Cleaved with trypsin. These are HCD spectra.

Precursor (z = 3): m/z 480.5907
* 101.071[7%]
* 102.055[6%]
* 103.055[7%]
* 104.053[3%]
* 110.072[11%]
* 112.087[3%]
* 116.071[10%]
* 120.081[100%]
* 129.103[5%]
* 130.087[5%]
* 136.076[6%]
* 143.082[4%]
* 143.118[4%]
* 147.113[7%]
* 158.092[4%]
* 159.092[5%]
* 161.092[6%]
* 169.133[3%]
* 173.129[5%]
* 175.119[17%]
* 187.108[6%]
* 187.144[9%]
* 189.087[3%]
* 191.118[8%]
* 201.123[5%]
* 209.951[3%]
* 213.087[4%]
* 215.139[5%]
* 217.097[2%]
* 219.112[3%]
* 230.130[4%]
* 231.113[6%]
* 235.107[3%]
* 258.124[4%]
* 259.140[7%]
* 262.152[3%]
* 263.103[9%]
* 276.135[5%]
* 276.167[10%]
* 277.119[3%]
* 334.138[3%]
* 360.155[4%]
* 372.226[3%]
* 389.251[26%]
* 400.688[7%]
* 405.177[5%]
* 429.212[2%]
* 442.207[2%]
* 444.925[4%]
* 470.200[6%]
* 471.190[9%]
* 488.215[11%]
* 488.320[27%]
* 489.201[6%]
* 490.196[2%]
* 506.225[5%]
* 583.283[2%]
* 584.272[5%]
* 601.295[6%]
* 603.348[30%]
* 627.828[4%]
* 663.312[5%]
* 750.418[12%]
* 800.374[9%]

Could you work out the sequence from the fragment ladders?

The precursor's neutral mass is 1438.750 Da, given m/z 480.5907 and charge 3+.

With water plus a proton (19.018) as the starting point, the y ladder from the C-terminus reads:
y1 175.119: +156.101 = R
y2 276.167: +101.048 = T
y3 389.251: +113.084 = L/I
y4 488.320: +99.069 = V
y5 603.348: +115.028 = D
y6 750.418: +147.070 = F
Last y ion to whole peptide (MH+): 689.34 = a gap that this step does not resolve

For the b series, read from the N-terminus and start from a proton (1.007):
b2 276.135: +275.128 = tentatively F + Q, or K + M(+15.99), order unknown
b3 405.177: +129.042 = E
b4 506.225: +101.048 = T

Between the cleavages of b 506.225 and y 750.418, by the precursor mass: 184.12 = tentatively A + L/I, order unknown

Result: [275.128]ET[184.12]FDVLTR, incomplete where a mass is shown. Leu and Ile weigh the same, so both are written L.

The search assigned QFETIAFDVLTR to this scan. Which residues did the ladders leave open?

The gap of 275.128 is QF, calculated 275.127.
The gap of 184.12 is IA, calculated 184.121.
Whole peptide: calculated 1438.746 Da, measured 1438.750.

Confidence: firm, 99%
Interpreted peaks: [(120.081, "F immonium"), (603.348, "y5"), (488.320, "y4"), (389.251, "y3"), (175.119, "y1"), (750.418, "y6"), (488.215, "b4-H2O"), (276.167, "y2"), (187.144, "TI-CO internal"), (263.103, "FD internal"), (191.118, "AF-CO internal"), (101.071, "a1"), (259.140, "y2-NH3"), (489.201, "b4-NH3"), (601.295, "b5-H2O"), (102.055, "E immonium"), (506.225, "b4"), (276.135, "b2"), (405.177, "b3"), (215.139, "TI internal"), (258.124, "b2-H2O"), (158.092, "y1-NH3"), (235.107, "FD-CO internal"), (277.119, "FE internal"), (112.087, "R-NH3 immonium"), (219.112, "AF internal"), (372.226, "y3-NH3"), (334.138, "AFD internal")]